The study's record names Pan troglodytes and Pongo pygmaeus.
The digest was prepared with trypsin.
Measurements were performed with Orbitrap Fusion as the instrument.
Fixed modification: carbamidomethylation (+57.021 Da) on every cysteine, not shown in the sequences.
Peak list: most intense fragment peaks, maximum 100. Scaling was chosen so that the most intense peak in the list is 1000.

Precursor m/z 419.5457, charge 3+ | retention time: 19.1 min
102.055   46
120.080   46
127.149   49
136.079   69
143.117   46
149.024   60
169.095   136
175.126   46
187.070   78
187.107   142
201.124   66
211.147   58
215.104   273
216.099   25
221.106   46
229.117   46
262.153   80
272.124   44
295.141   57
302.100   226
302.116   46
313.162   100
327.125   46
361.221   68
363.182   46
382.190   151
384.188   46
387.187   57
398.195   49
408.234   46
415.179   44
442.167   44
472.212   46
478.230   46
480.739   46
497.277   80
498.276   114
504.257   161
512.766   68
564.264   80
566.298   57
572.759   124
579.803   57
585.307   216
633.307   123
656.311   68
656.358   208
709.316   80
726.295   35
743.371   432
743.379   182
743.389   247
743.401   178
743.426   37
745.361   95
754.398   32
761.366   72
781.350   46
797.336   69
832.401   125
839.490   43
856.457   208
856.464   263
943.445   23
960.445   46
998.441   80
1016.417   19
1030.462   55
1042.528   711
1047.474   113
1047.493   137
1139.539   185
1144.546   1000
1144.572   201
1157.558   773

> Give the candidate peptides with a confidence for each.
VDGEISASHVSR (prob. 99%)

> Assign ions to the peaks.
  102.055 imm. E
  187.107 a2
  215.104 b2
  262.153 y2
  272.124 b3
  302.100 int DGE
  361.221 y3
  363.182 y7-18^2+
  387.187 int GEIS
  498.276 y4
  512.766 y10-18^2+
  585.307 y5
  656.358 y6
  743.379 y7
  856.464 y8
  1042.528 y10
  1139.539 y11-18
  1157.558 y11
Probably co-isolated: IPSQAQEYGHK, charge 3, m/z 419.88; its peaks: y4 504.257, y7 832.401, y9 1047.493, y10 1144.546